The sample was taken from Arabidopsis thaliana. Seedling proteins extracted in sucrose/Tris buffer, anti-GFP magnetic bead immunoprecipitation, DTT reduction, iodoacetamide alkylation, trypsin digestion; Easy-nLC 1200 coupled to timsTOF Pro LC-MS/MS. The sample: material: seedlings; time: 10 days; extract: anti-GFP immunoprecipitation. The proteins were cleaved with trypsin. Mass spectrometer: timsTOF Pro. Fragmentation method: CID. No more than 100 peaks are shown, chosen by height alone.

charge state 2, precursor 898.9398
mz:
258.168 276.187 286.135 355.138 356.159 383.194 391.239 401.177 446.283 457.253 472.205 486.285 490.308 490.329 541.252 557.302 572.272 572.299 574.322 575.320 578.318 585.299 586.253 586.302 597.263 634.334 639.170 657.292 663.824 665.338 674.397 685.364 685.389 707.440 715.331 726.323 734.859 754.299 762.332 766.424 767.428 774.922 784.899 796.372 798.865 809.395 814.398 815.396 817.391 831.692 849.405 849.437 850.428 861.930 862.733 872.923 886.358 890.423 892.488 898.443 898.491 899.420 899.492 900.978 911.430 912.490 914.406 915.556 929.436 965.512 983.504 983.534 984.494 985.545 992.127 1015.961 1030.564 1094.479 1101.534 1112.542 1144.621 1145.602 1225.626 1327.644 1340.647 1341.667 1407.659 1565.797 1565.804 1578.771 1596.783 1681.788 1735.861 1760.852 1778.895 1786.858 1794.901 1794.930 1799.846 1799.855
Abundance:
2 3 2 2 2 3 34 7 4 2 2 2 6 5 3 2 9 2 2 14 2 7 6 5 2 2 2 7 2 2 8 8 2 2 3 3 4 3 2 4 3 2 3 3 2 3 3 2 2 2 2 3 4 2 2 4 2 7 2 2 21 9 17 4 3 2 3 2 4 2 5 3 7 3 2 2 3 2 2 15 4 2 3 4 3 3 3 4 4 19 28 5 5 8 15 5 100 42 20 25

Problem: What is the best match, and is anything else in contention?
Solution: VTQQDLEDTYNVPFK
Conf.: 99%

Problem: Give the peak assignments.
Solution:
m/z 391.239: y3+
m/z 457.253: b4+
m/z 490.308: y4+
m/z 572.272: b5+
m/z 685.364: b6+
m/z 734.859: y12++
m/z 796.372: b7-H2O+
m/z 814.398: b7+
m/z 815.396: b7+ M+1
m/z 849.405: y14++
m/z 890.423: parent-NH3++
m/z 911.430: b8-H2O+
m/z 929.436: b8+
m/z 983.504: y8+
m/z 1112.542: y9+
m/z 1225.626: y10+
m/z 1340.647: y11+
m/z 1578.771: y13-H2O+
m/z 1596.783: y13+

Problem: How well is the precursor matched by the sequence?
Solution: Using the theoretical m/z of 898.9387, one obtains an error of +1.2 ppm.

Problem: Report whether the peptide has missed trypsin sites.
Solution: There are none.

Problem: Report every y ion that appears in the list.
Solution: y3, y4, y8, y9, y10, y11, y12, y13 and y14.